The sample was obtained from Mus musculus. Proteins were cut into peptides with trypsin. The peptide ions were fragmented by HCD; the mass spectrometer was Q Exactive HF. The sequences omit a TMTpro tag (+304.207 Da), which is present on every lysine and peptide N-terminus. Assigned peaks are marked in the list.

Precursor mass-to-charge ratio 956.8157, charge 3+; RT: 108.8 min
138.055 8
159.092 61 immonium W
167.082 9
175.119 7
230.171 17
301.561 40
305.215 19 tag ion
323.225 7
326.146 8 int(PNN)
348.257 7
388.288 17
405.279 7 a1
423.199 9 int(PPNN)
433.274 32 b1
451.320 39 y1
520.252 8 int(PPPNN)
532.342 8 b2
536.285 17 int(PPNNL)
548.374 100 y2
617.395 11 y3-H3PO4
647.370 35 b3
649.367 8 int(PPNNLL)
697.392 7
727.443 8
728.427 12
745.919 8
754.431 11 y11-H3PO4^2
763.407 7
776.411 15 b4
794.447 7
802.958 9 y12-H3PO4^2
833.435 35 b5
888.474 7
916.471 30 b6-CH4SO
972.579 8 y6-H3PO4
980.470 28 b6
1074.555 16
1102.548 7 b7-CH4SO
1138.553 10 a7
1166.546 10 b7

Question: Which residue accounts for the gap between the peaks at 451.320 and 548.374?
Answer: Delta = 97.054; match: proline (P) (residue mass 97.053).

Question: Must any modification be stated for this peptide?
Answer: Yes, the peptide is modified: oxidation on M6 and phosphorylation on S17.

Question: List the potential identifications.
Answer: QVDEGM(ox)WPPPNNLLNQS(ph)PK [0.99]

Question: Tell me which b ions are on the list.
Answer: b1, b2, b3, b4, b5, b6 and b7.

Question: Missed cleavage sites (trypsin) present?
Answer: The peptide contains none.

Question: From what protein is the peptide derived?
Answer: SRC kinase signaling inhibitor 1 (Srcin1, Q9QWI6), residues 895 to 913.